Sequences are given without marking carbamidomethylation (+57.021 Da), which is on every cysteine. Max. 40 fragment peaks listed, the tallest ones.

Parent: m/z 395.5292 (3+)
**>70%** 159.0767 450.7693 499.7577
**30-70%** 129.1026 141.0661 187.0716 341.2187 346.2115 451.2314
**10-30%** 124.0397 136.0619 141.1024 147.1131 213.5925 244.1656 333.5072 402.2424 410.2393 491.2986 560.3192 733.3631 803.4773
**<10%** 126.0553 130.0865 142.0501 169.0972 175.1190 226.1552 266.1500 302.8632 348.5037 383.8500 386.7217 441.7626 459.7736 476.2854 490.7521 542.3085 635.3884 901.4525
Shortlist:
1) GEPPAPKS[Phospho]PPK, very high, 99%
Elemental formula: C50H82N13O18P | Precursor error: +1.6 ppm | Explained intensity: 73% | Bonds covered: 6 of 10 | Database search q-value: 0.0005 | Residues whose order the peaks leave open: G1-E2, P4-A5, P6-S8
Annotated peaks:
| m/z | ion |
|---|---|
| 450.7693 | y9-H3PO4 2+ |
| 499.7577 | y9 2+ |
| 159.0767 | a2 |
| 341.2187 | y3 |
| 187.0716 | b2 |
| 451.2314 | y8 2+ |
| 129.1026 | y1-H2O |
| 402.2424 | y8-H3PO4 2+ |
| 491.2986 | internal-PPAPK |
| 333.5072 | y9 3+ |
| 147.1131 | y1 |
| 803.4773 | y8-H3PO4 |
| 410.2393 | y4-H3PO4 |
| 733.3631 | y6 |
| 244.1656 | y2 |
| 141.1024 | internal-PA-CO |
| 226.1552 | y2-H2O |
| 130.0865 | y1-NH3 |
| 266.1500 | internal-PPA |
| 490.7521 | y9-H2O 2+ |
| 901.4525 | y8 |
| 635.3884 | y6-H3PO4 |
| 169.0972 | internal-PA |

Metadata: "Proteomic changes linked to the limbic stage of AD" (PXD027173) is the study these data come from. Taxonomy: Homo sapiens. Postmortem brain regions affected in the limbic stage of Alzheimer's disease (Braak III-IV) were compared with control brains by global proteomics, acetylation stoichiometry and phosphoproteomics. The regions are total hippocampus, CA1, entorhinal cortex and perirhinal cortex. Only 7 runs are deposited here, all from Alzheimer's disease tissue, mostly phosphoproteome runs. Sample conditions: material: brain tissue, entorhinal cortex; clinical group: Alzheimer's disease (Braak stage III-IV); extract: Fe(III)-IMAC phosphopeptide enrichment. The digestion used trypsin. Instrument used: Q Exactive HF. Fragmentation used: HCD.